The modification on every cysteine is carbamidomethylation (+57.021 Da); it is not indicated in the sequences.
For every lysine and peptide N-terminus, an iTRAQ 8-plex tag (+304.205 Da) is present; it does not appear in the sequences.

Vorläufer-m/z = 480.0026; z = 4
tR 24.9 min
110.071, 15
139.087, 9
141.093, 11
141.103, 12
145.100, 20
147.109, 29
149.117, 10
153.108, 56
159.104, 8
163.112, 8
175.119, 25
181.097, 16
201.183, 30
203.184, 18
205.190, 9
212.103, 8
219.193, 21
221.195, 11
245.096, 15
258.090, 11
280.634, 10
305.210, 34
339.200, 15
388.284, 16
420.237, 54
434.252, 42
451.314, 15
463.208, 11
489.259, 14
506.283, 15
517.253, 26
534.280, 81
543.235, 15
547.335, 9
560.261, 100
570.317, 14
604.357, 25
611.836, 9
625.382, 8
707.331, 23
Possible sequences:
* DNPM[+15.9949]KFPCQR | confident, 99%
Molecular formula: C68[13C]14H133N23[15N]2O23S2
Error: -2.3 ppm
Backbone bonds with an ion: 7 of 9
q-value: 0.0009
Measured neutral mass: 1915.981 Da
Annotation: {"175.119": "y1", "463.208": "y3", "560.261": "y4", "280.634": "y4^2", "707.331": "y5", "570.317": "y6^2", "420.237": "b1", "534.280": "b2", "543.235": "y4-NH3", "517.253": "b2-NH3", "506.283": "a2", "212.103": "internal NP", "245.096": "internal PM[+15.9949]", "258.090": "internal PC", "305.210": "tag ion"}

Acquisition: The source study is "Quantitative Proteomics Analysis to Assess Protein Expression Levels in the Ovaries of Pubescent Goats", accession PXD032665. The sample was obtained from Capra hircus. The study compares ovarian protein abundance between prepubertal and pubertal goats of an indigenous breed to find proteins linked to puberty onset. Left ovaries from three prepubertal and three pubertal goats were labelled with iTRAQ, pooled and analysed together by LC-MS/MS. Sample conditions: strain: Anhui white goat; material: ovary; itraq mix: prepubertal and pubertal ovaries. The digestion used trypsin. Instrument of acquisition: Q Exactive HF.